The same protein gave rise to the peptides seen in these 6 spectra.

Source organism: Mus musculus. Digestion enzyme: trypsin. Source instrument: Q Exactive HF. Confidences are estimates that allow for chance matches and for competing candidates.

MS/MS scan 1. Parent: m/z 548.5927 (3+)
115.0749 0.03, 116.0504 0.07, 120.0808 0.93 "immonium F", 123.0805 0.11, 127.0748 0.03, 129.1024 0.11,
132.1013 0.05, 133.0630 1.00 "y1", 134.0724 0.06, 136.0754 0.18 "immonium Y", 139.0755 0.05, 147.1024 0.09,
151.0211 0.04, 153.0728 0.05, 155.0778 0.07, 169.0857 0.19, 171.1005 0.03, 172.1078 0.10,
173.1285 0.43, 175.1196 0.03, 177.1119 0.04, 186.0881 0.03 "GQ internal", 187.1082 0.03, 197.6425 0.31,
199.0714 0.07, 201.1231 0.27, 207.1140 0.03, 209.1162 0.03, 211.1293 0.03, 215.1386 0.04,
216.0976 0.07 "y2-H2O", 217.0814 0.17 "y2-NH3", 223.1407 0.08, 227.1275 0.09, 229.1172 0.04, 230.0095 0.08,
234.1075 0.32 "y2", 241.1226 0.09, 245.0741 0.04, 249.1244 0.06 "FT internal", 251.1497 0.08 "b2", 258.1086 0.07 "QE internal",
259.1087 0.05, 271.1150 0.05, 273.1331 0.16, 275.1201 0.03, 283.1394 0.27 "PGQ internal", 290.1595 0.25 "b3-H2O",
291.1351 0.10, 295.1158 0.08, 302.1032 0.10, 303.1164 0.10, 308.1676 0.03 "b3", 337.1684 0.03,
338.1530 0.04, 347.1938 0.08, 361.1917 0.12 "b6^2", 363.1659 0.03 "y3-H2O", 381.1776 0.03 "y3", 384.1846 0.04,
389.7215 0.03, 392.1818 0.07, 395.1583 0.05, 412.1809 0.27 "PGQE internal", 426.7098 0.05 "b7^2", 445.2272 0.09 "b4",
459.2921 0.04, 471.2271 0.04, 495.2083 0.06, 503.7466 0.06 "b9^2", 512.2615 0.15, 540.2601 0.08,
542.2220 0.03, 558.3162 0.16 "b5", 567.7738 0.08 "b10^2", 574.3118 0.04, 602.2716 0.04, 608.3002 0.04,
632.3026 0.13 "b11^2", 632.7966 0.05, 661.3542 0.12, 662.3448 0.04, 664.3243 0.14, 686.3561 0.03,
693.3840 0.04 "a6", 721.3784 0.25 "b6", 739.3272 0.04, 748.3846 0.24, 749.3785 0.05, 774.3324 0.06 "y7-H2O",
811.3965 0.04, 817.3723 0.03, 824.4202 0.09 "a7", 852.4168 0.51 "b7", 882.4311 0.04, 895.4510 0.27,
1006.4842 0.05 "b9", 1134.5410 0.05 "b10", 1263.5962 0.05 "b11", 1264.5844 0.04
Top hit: LHGHLYMPGQEFTN
Match confidence: very high, 99%

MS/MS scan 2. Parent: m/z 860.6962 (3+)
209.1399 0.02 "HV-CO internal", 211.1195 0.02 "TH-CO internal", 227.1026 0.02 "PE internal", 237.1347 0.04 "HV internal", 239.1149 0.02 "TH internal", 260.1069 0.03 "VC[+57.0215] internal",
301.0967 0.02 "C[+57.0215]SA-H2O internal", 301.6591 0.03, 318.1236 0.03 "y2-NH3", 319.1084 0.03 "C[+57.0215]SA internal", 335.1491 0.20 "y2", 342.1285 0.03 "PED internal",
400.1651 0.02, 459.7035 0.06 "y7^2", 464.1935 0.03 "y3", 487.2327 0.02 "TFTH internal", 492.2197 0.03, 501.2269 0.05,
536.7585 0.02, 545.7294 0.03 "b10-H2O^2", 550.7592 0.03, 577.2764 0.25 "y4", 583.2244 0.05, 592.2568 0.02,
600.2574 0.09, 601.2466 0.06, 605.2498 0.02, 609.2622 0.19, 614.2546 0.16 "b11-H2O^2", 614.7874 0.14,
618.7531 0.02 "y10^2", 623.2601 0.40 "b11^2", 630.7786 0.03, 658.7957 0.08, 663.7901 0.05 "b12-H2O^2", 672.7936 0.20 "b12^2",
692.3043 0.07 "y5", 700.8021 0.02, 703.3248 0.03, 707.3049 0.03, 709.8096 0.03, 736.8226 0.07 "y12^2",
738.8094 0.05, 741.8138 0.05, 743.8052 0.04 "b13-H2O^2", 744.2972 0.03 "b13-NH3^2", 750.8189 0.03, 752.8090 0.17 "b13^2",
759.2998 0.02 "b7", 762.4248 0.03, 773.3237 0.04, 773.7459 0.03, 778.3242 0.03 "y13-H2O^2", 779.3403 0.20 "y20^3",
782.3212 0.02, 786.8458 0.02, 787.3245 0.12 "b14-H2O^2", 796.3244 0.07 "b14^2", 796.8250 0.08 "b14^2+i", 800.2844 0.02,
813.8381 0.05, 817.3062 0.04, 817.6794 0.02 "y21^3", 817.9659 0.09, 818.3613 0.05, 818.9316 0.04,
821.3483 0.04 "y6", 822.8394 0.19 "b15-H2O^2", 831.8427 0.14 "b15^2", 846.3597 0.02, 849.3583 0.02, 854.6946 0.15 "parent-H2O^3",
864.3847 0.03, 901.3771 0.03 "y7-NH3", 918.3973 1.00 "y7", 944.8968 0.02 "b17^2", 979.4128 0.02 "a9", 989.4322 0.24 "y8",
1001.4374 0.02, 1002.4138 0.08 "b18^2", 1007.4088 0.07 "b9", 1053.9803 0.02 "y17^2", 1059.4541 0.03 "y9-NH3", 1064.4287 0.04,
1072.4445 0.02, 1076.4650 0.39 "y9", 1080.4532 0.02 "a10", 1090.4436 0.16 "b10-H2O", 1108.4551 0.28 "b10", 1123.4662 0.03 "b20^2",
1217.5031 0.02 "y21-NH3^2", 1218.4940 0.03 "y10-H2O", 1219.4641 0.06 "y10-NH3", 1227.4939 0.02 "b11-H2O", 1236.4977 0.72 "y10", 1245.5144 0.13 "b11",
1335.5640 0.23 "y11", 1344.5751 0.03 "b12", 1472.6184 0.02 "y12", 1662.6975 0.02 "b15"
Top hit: EN[+0.9840]GGDRETFTHVC[+57.0215]SAPEDIEC[+57.0215]R
Match confidence: high, 90%

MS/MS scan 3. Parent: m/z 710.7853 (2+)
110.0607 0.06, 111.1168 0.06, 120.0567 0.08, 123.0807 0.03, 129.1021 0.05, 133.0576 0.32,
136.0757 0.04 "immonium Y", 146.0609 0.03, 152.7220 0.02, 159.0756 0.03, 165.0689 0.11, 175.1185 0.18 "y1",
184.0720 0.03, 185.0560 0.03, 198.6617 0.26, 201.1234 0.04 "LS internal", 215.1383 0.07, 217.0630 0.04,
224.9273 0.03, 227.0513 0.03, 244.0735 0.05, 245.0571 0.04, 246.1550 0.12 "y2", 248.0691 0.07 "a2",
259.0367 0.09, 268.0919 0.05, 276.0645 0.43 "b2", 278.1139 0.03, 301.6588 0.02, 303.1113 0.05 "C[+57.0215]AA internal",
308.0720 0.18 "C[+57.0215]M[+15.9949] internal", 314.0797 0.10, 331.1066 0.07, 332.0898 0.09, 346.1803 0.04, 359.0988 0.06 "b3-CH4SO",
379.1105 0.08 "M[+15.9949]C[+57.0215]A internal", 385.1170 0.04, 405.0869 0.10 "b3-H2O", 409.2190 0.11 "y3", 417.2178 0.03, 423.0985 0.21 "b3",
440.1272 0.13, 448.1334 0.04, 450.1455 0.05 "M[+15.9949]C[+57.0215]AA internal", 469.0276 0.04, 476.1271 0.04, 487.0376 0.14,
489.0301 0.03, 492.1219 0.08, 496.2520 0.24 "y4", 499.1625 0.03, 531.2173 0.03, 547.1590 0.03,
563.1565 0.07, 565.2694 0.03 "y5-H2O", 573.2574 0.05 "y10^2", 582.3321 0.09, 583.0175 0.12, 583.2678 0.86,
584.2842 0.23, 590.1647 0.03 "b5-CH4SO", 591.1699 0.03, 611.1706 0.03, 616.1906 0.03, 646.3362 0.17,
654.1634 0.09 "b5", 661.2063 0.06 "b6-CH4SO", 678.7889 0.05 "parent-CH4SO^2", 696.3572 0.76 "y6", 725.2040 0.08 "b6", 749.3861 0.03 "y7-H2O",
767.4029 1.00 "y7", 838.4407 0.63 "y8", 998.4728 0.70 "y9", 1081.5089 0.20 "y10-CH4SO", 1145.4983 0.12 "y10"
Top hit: DC[+57.0215]M[+15.9949]C[+57.0215]AALSSYAR
Match confidence: very high, 99%

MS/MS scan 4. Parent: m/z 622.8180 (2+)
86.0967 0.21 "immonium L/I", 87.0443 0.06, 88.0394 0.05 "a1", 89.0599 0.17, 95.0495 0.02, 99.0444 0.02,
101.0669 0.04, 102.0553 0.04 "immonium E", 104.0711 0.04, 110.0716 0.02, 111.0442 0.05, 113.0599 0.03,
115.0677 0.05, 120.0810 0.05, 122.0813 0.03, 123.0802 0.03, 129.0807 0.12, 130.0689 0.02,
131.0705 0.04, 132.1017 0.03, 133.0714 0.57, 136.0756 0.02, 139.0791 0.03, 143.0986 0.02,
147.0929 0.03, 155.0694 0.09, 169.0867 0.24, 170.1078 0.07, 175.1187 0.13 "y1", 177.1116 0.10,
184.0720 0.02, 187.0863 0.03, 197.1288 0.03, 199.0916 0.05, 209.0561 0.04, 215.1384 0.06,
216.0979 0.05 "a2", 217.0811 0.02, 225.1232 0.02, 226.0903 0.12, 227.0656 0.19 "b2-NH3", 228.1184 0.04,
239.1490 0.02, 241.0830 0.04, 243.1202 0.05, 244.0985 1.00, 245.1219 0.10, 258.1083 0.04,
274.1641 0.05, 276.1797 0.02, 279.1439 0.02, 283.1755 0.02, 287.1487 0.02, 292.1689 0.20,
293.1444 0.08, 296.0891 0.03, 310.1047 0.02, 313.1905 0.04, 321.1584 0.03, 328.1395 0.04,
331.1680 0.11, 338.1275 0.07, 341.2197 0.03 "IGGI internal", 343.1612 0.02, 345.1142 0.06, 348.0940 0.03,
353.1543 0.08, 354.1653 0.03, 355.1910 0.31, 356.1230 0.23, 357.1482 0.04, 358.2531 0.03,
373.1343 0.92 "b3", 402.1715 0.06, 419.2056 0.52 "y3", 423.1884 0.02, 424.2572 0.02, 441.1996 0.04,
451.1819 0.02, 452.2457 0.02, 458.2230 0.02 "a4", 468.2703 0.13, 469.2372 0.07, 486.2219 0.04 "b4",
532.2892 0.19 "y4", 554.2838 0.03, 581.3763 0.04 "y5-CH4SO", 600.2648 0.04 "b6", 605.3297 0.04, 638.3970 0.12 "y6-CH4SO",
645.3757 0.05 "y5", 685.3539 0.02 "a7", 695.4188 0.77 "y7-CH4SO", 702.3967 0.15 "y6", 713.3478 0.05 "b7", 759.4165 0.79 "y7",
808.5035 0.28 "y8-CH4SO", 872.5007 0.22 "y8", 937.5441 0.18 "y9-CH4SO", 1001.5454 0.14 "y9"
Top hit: DQEIGGIIPM[+15.9949]R
Match confidence: very high, 98%

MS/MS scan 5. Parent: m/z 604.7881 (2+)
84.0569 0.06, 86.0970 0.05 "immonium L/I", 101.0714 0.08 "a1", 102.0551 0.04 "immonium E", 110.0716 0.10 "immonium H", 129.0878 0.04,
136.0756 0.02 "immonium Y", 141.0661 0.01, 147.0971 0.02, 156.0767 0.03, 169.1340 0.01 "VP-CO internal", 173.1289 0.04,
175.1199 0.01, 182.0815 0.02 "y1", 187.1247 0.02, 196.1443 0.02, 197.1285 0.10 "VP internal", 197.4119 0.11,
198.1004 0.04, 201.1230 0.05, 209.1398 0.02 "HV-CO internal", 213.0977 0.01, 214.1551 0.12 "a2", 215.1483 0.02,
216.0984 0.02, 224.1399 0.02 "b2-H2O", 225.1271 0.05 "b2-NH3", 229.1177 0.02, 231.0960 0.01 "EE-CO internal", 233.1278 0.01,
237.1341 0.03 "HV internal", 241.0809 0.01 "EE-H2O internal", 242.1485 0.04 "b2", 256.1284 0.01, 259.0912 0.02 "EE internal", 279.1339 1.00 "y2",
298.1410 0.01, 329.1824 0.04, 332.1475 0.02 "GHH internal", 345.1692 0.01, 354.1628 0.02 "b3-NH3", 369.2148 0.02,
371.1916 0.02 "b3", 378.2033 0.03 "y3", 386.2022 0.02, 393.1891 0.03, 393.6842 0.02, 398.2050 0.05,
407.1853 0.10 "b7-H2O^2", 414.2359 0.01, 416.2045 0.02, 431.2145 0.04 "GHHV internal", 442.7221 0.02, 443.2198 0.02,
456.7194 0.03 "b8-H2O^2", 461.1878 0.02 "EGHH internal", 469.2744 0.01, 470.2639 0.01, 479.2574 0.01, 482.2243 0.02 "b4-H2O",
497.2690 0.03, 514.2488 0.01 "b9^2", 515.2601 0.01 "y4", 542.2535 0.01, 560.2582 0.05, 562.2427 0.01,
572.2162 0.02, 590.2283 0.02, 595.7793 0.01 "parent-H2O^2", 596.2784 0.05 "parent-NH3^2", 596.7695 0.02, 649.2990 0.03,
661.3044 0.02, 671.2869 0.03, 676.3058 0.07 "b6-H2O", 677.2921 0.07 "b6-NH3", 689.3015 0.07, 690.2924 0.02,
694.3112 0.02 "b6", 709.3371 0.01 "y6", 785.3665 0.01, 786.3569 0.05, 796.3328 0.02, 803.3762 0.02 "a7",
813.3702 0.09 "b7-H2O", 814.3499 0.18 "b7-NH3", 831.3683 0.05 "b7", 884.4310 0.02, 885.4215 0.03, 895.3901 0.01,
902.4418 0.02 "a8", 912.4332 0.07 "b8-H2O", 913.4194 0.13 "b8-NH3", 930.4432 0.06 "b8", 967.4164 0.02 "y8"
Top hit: QLEEGHHVPY
Match confidence: very high, 99%

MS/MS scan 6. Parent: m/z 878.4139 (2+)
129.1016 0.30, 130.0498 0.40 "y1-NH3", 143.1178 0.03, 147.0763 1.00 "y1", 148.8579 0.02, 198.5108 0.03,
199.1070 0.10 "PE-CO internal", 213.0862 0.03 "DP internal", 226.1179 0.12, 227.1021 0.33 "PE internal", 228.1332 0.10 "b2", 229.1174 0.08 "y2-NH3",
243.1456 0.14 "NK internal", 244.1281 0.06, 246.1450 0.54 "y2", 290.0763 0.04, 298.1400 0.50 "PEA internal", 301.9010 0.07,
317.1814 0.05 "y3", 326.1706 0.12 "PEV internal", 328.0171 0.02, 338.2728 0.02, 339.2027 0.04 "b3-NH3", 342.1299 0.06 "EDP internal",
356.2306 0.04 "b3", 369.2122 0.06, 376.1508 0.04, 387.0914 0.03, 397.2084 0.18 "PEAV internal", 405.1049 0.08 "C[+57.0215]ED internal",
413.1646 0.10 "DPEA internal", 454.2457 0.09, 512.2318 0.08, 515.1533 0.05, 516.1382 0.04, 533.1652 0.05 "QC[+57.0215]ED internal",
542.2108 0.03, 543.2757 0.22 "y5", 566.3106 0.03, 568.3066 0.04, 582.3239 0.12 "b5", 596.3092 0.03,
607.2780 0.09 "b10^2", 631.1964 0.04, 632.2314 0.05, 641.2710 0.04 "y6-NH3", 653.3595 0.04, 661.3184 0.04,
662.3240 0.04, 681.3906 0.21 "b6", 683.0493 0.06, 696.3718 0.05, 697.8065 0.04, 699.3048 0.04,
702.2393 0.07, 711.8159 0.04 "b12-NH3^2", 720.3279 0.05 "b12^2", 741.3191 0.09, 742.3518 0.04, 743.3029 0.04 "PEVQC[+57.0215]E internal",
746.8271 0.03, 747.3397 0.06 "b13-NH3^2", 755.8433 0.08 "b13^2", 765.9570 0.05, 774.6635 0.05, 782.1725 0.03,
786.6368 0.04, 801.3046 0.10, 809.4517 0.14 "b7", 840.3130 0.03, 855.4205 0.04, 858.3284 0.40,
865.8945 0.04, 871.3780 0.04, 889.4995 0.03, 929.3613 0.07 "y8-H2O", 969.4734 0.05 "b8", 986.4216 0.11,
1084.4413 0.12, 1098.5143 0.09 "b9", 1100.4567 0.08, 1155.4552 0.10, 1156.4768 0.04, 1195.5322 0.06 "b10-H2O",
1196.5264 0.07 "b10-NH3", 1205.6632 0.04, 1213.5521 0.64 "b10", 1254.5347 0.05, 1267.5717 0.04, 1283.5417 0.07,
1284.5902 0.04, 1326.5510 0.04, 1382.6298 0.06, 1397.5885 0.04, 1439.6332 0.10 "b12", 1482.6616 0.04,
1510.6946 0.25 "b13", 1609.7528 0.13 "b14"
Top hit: INKPEVQC[+57.0215]EDPEAVQ
Match confidence: very high, 99%

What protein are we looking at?
Mucin-2 (Muc2, Q80Z19).